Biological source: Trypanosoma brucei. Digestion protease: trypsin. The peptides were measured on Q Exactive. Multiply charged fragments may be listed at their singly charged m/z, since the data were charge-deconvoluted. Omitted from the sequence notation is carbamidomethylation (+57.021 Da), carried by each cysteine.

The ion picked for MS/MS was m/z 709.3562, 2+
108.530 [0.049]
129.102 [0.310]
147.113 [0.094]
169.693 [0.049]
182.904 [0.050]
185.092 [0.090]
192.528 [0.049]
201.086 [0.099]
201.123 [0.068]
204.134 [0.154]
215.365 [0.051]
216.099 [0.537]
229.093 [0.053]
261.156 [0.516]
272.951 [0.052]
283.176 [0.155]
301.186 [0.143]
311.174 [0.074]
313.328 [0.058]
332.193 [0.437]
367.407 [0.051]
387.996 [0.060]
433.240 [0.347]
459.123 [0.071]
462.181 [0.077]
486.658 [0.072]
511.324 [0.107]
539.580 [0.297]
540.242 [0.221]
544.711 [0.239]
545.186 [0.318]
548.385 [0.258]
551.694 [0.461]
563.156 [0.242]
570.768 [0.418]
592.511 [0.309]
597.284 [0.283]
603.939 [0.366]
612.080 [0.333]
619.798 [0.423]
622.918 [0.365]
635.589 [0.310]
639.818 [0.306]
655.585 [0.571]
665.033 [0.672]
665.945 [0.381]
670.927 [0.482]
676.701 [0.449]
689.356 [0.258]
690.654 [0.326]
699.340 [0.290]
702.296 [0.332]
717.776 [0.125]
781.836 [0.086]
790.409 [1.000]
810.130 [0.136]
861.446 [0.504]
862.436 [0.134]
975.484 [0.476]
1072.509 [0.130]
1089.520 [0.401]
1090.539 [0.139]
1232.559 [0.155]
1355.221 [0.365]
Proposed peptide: AGSLNNATQQTAGGK
Confidence in the match: 99%
Theoretical neutral mass: 1416.6957 Da | Bond coverage: 11 of 14 | Species: Trypanosoma brucei | Observed mass: 1416.698 Da | Order not shown by the fragments: A1-S3
Assignments:
* 129.102 = y(1)-H2O
* 147.113 = y(1)
* 204.134 = y(2)
* 216.099 = b(3)
* 261.156 = y(3)
* 311.174 = b(4)-H2O
* 332.193 = y(4)
* 433.240 = y(5)
* 540.242 = b(6)-NH3
* 689.356 = y(7)
* 790.409 = y(8)
* 861.446 = y(9)
* 975.484 = y(10)
* 1072.509 = y(11)-NH3
* 1089.520 = y(11)